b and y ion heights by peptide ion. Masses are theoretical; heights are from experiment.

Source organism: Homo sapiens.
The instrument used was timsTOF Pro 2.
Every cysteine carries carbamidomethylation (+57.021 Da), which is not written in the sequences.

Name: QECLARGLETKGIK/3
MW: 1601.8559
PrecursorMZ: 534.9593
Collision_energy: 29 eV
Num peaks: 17
258.108 39 b2+
260.197 22 y2+
338.205 53 y6++
445.313 18 y4+
501.309 33 y9++
529.258 30 b9++
536.827 100 y10++
546.361 14 y5+
593.369 28 y11++
602.260 47 b5+
643.830 17 b11++
673.385 38 y12++
675.404 45 y6+
737.906 20 y13++
845.509 20 y8+
928.467 14 b8+
1158.557 36 b10+

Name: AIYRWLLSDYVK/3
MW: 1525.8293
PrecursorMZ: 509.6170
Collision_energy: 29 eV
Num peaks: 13
246.181 22 y2+
409.245 27 y3+
504.293 29 b4+
590.330 24 y9++
611.304 33 y5+
671.861 100 y10++
690.372 24 b5+
724.388 25 y6+
728.403 30 y11++
803.456 14 b6+
916.540 18 b7+
1023.551 14 y8+
1118.599 16 b9+

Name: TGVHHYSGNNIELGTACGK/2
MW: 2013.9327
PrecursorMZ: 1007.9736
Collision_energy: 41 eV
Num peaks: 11
364.165 30 y3+
395.204 100 b4+
435.202 88 y4+
532.263 25 b5+
593.271 19 y6+
695.326 82 b6+
782.358 48 b7+
835.398 39 y8+
1309.592 72 b12+
1422.676 31 b13+
1483.685 43 y14+

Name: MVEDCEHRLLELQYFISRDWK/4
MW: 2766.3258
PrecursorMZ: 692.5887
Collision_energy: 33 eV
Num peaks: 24
231.116 63 b2+
333.192 100 y2+
360.159 37 b3+
476.256 5 y7++
529.213 58 b8++
557.788 79 y8++
585.755 32 b9++
604.320 35 y4+
642.297 51 b10++
678.359 57 y10++
691.352 39 y5+
706.818 45 b11++
742.880 79 y11++
763.361 50 b12++
764.259 38 b6+
804.436 31 y6+
827.390 50 b13++
855.964 64 y13++
901.318 43 b7+
908.921 53 b14++
951.505 32 y7+
1038.998 53 b16++
1114.568 30 y8+
1218.078 47 b19++

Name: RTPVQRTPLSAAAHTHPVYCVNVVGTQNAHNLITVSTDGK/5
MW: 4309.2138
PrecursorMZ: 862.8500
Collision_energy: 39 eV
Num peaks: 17
420.209 36 y4+
592.817 60 y11++
628.336 100 y12++
707.357 62 y7+
749.386 43 y14++
794.439 51 b15++
820.441 53 y8+
862.969 82 b16++
877.955 7 y17++
984.511 47 y19++
1114.060 52 y21++
1195.592 11 y22++
1255.664 32 y12+
1293.653 45 y24++
1369.707 32 y13+
1412.706 21 y26++
1655.835 24 y16+

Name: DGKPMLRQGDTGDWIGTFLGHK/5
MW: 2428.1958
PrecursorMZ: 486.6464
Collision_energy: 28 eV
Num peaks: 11
284.172 65 y2+
341.193 45 y3+
454.277 59 y4+
529.793 14 y9++
549.772 100 b10++
600.296 44 b11++
601.346 17 y5+
642.328 48 b6+
702.393 53 y6+
759.415 21 y7+
872.499 57 y8+

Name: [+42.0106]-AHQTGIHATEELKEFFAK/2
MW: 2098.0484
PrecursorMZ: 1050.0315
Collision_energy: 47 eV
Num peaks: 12
365.218 100 y3+
379.172 76 b3+
512.287 63 y4+
641.329 56 y5+
650.326 55 b6+
769.424 49 y6+
787.385 8 b7+
882.508 56 y7+
959.469 44 b9+
1217.555 60 b11+
1330.639 40 b12+
1449.737 39 y12+

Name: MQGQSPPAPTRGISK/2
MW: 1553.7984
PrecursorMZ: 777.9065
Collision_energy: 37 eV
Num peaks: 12
317.128 63 b3+
404.250 53 y4+
532.218 100 b5+
629.271 81 b6+
758.452 56 y7+
797.361 70 b8+
829.489 41 y8+
926.542 91 y9+
1023.595 22 y10+
1110.627 88 y11+
1295.707 20 y13+
1321.668 17 b13+

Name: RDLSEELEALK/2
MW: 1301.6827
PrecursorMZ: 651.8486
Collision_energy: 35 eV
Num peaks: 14
260.197 69 y2+
272.135 89 b2+
331.234 92 y3+
460.277 59 y4+
573.361 64 y5+
601.294 46 b5+
702.403 74 y6+
730.337 66 b6+
831.446 65 y7+
843.421 69 b7+
918.478 45 y8+
972.463 50 b8+
1043.500 100 b9+
1156.584 23 b10+

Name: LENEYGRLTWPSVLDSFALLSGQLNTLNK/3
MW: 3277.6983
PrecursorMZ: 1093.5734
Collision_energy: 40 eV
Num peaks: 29
374.240 100 y3+
475.287 58 y4+
589.330 81 y5+
649.283 14 b5+
702.414 34 y6+
830.473 75 y7+
887.444 38 b15++
887.495 26 y8+
930.960 60 b16++
974.527 93 y9+
975.489 57 b8+
1004.494 77 b17++
1009.052 83 y19++
1040.013 60 b18++
1076.537 52 b9+
1087.611 36 y10+
1096.555 58 b19++
1102.092 58 y20++
1153.097 59 b20++
1196.613 86 b21++
1200.695 42 y11+
1262.616 28 b10+
1289.153 75 b23++
1345.695 58 b24++
1418.800 34 y13+
1461.772 51 y26++
1509.782 54 b27++
1620.859 26 y15+
1658.854 25 b14+

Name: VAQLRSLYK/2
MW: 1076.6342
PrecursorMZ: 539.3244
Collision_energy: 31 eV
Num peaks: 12
299.171 43 b3+
310.176 43 y2+
423.260 39 y3+
510.292 35 y4+
568.357 30 b5+
655.389 48 b6+
666.393 23 y5+
768.473 100 b7+
779.477 64 y6+
907.536 83 y7+
931.536 33 b8+
978.573 28 y8+

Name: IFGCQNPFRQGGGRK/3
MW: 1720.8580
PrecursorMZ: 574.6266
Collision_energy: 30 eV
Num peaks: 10
261.160 58 b2+
474.278 16 y5+
501.783 49 y9++
558.805 42 y10++
602.337 39 y6+
606.270 39 b5+
622.834 37 y11++
702.849 43 y12++
731.360 100 y13++
804.894 86 y14++

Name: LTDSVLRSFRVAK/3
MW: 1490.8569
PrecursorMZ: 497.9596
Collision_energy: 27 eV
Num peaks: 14
215.139 4 b2+
354.214 1 y6++
417.198 3 b4+
432.264 2 y7++
488.806 6 y8++
538.340 1 y9++
581.856 28 y10++
620.388 4 y5+
639.370 64 y11++
673.383 6 b12++
689.894 100 y12++
707.420 4 y6+
785.452 3 b7+
872.484 2 b8+